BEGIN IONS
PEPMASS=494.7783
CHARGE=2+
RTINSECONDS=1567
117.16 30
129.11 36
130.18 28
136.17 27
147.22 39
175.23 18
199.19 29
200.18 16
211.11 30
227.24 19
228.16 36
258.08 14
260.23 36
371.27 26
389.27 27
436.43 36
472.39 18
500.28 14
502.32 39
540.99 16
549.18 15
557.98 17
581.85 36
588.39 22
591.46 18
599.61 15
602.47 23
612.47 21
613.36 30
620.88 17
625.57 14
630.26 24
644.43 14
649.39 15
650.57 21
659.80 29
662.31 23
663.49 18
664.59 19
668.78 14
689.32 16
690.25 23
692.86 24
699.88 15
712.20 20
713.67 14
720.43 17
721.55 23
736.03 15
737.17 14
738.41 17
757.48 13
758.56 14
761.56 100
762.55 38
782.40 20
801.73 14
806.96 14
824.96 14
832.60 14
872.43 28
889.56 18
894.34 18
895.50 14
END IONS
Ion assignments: 129.11 y1-H2O, 147.22 y1, 211.11 b2-NH3, 228.16 b2, 260.23 y2, 502.32 y4, 630.26 y5, 761.56 y6, 762.55 y6 isotope, 889.56 y7
First choice: VQMQELIK (confidence 98%)
Mass error: -0.3 ppm
Matched intensity: 27%
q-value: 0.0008
From protein: 3-isopropylmalate dehydratase large subunit (leuC, P56934)
Position in protein: 81-88
Precursor neutral mass: 987.542 Da

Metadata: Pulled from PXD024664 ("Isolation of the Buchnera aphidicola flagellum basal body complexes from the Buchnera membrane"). Sample organism: Buchnera aphidicola str. APS (Acyrthosiphon pisum). Sample details: strain: APS (symbiont of Acyrthosiphon pisum); material: Buchnera cells isolated from pea aphids; host: Acyrthosiphon pisum line LSR1, 4th instar. Proteolysis was carried out with trypsin. Mass spectrometer used: Orbitrap Fusion. Low-resolution MS/MS; allow 0.5 m/z on fragment masses.